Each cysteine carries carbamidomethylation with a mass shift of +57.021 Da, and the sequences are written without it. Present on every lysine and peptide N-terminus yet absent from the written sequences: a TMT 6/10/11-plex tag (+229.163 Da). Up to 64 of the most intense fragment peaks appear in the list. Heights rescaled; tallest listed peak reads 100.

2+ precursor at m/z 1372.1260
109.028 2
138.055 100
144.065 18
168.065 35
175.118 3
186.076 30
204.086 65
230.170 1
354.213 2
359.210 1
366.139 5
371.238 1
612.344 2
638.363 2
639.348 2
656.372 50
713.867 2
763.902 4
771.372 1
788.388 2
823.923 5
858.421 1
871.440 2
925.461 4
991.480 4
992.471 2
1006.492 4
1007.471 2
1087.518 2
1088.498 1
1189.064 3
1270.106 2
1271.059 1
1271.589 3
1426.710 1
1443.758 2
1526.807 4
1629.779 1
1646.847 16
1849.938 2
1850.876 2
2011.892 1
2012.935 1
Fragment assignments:
mz,ion
138.055,ox HexNAc fragment
144.065,ox HexNAc fragment
168.065,ox HexNAc-2H2O
175.118,y1
186.076,ox HexNAc-H2O
204.086,ox HexNAc
230.170,whole tag
354.213,y3-NH3
359.210,b1
366.139,ox HexHexNAc
371.238,y3
638.363,y6-H2O
639.348,y6-NH3
656.372,y6
771.372,b5-NH3
788.388,b5
823.923,Y1(2+)
858.421,y8
925.461,Y2(2+)
1006.492,Y3(2+)
1087.518,Y4(2+)
1443.758,Y0
1646.847,Y1
1849.938,Y2
Top hit: EN[+1298.4760]ISDPTSPVR selected as M+1, 0.90
PTMs: an N-glycan of composition HexNAc4Hex3 on N2
Calculated mass: 2741.2328 Da
Intensity explained: 90%
Neutral mass: 2742.237 Da (M+1 peak)
Order not fixed by the main ion series: N2-I3, S4-D5, P6-S8, P9-V10

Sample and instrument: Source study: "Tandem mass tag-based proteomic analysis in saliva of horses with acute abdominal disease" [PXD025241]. Sample species: Equus caballus. The sample: material: saliva; mixed conditions: acute abdominal disease and healthy horses with pooled internal standard. Proteins were cut into peptides with trypsin. What were the spectra measured on? Q Exactive Plus.